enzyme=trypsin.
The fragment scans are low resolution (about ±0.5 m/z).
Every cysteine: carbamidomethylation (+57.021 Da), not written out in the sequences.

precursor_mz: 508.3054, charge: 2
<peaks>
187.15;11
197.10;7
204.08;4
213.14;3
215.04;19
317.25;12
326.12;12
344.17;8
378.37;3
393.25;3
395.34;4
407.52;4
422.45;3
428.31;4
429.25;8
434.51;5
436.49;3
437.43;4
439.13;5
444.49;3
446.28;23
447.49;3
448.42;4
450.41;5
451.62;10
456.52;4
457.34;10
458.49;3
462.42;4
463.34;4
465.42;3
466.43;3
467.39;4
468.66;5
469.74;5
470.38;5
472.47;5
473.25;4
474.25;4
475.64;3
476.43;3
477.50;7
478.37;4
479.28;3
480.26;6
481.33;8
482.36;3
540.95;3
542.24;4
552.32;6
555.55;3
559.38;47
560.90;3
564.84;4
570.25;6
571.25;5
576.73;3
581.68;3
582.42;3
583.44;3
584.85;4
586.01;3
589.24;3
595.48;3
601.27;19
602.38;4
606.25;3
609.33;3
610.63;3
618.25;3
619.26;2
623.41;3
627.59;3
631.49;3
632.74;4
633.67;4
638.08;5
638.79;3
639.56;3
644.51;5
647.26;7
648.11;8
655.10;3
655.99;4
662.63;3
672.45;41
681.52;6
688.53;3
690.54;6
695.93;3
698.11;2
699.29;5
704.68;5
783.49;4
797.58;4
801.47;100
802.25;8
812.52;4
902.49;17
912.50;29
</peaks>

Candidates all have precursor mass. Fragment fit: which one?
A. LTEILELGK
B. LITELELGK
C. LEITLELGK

The answer is A. How many b and y ions does each candidate match? 14 for A, 12 for B and 10 for C.

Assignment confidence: 0.99
Explained peaks: {"187.15": "a2+ or y2-NH3+", "197.10": "b2-H2O+", "204.08": "y2+", "215.04": "b2+", "317.25": "y3+", "326.12": "b3-H2O+", "344.17": "b3+", "446.28": "y4+", "451.62": "y8++", "457.34": "b4+", "458.49": "b4+ isotope", "552.32": "b5-H2O+", "559.38": "y5+", "672.45": "y6+", "783.49": "y7-H2O+", "801.47": "y7+", "812.52": "b7+", "902.49": "y8+"}